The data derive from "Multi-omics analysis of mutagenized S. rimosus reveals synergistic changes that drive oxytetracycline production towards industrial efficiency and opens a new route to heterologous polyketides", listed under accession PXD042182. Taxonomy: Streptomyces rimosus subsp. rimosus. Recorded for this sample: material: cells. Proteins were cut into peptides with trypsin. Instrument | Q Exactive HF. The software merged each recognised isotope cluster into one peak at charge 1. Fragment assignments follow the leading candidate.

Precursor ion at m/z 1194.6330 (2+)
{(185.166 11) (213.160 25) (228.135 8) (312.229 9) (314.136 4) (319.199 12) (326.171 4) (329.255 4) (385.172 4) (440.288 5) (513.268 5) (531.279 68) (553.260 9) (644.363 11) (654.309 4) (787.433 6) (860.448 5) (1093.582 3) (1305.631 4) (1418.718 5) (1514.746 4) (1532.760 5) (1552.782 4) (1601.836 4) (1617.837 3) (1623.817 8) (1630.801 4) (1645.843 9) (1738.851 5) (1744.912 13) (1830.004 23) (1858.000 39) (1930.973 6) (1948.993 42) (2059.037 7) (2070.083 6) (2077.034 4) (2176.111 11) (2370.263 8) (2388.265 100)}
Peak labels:
y3 +TAK 319.199
y5 +PD 531.279
y6 +I 644.363
y16 1601.836
y17 +D(na) 1738.851
y19 +PL 1948.993
y20 +Q 2077.034
y21 +V 2176.111
b2 +IV 213.160
b3 +V 312.229
b4 +Q 440.288
b7 +PLD(na) 787.433
b15 1532.760
b16 +L 1645.843
b17 +V 1744.912
b18 +I 1858.000
b20 +PD 2070.083
y5-H2O 513.268
y19-H2O 1930.973
y20-H2O 2059.037
b15-H2O 1514.746
a2 185.166
a18 1830.004
parent 2388.265
VQ internal 228.135
PDT internal 314.136
IPD internal 326.171
PDTA internal 385.172
Match: IVVQPLDAEQTTASGLVIPDTAK and a sodium ion in place of a proton (+21.982 Da), position not fixed by the fragments
Estimated probability: 40%
Precursor neutral mass: 2387.251 Da